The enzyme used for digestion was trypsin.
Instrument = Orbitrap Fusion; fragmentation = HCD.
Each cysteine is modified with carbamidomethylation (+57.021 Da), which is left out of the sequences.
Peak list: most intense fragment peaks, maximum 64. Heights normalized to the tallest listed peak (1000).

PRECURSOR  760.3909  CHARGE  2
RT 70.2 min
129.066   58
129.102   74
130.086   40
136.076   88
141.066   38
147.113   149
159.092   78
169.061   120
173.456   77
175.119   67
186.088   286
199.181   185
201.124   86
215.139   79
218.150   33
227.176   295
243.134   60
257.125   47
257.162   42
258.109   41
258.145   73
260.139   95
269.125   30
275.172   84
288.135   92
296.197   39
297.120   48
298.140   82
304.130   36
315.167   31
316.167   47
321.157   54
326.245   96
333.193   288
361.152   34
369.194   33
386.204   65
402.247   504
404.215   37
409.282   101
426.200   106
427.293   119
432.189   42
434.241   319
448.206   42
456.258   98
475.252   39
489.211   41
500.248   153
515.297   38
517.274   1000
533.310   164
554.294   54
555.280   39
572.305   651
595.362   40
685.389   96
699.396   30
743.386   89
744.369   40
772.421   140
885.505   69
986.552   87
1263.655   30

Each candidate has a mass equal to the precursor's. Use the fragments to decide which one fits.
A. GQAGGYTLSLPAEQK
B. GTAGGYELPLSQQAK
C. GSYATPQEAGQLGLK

A; GQAGGYTLSLPAEQK. The number of matched b and y ions is 12 for A, 2 for B and 1 for C.

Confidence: very high
Peak assignments: 147.113 -> y1, 275.172 -> y2, 404.215 -> y3, 475.252 -> y4, 572.305 -> y5, 685.389 -> y6, 772.421 -> y7, 885.505 -> y8, 986.552 -> y9, 1263.655 -> y12, 186.088 -> b2, 257.125 -> b3, 129.102 -> y1-H2O, 130.086 -> y1-NH3, 257.162 -> y2-H2O, 258.145 -> y2-NH3, 386.204 -> y3-H2O, 554.294 -> y5-H2O, 555.280 -> y5-NH3, 169.061 -> b2-NH3, 297.120 -> b4-NH3, 298.140 -> PAE internal, 426.200 -> PAEQ internal, 136.076 -> Y immonium